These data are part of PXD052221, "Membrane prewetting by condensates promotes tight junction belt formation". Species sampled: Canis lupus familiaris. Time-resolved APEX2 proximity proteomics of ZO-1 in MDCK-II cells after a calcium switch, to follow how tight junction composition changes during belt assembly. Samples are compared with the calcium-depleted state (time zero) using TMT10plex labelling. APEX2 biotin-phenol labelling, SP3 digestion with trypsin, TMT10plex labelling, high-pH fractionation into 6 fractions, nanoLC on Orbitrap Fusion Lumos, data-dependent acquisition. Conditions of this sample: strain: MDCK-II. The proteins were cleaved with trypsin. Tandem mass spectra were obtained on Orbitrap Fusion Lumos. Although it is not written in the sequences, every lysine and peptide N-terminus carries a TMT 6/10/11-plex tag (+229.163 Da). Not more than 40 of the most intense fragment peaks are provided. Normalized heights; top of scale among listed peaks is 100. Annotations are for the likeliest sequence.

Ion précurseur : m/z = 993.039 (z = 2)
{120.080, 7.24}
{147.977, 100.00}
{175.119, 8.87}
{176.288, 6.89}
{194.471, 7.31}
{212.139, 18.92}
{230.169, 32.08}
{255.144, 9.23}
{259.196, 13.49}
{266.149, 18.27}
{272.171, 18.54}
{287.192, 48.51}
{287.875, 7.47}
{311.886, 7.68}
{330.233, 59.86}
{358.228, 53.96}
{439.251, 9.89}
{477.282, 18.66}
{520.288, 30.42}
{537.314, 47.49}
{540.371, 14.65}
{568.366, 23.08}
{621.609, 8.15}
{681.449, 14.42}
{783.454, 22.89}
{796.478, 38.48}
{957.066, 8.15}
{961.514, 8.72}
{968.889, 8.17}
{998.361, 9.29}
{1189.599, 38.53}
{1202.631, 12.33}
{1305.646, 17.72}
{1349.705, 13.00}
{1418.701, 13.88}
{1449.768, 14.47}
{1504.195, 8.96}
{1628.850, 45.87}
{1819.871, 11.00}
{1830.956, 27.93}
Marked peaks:
120.08: imm. F
175.12: y1
230.17: whole tag
255.14: y2-NH3
259.20: a1
266.15: int. PPA
272.17: y2
287.19: b1
330.23: a2
358.23: b2
520.29: y5-NH3
537.31: y5
540.37: a4
568.37: b4
681.45: b5
783.45: y7
796.48: b6
1189.60: y11
1202.63: b10
1349.71: b11
Ranked matches:
1. GAPLLDFGSDFVPPAPR (99%)
Chemical formula: C90[13C]4H142N21[15N]O25; Theoretical neutral mass: 1984.0621 Da; Share of listed intensity explained: 59%; Backbone bonds with an ion: 10 of 16; Protein match: Reticulon (RTN4, A0A8C0PRS7); Protein positions: 82-98; Cleavage: one end was not made by the enzyme; Order not shown by the fragments: P3-L4, F7-D10, P13-A15